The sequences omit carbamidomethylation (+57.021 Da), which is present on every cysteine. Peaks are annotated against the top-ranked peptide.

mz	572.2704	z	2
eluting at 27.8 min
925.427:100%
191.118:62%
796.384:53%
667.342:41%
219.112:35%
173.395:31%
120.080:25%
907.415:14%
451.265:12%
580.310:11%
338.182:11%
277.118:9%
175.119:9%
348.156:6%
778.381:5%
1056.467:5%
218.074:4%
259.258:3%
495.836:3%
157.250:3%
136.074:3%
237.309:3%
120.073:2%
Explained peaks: 175.119 y1 +R | 338.182 y2 +Y | 451.265 y3 +I | 580.310 y4 +Q[Deamidated] | 667.342 y5 +S | 796.384 y6 +E | 925.427 y7 +Q[Deamidated] | 219.112 b2 +AF | 348.156 b3 +Q[Deamidated] | 778.381 y6-H2O | 907.415 y7-H2O | 191.118 a2 | 277.118 internal FQ[Deamidated] | 120.080 immonium F | 136.074 immonium Y
Plausible peptides: {"AFQ[Deamidated]ESQ[Deamidated]IYR": "high"}
Calculated mass: 1142.5244 Da | Precursor mass error: +1.6 ppm | Explained intensity: 88% | Protein match: Glucose-6-phosphate 1-dehydrogenase (zwf1, A0A0D8FXE6) | Protein positions: 155-163 | Species: Ferrimicrobium acidiphilum

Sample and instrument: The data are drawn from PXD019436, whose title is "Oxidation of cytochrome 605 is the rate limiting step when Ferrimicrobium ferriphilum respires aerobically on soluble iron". This sample is of Ferrimicrobium acidiphilum DSM 19497 origin. Sample details: run type: fraction series; strain: DSM 19497; material: cells; fraction: basic reverse phase fraction 04. The sample was digested using trypsin. Spectra were acquired by HCD fragmentation; the instrument was Orbitrap Fusion.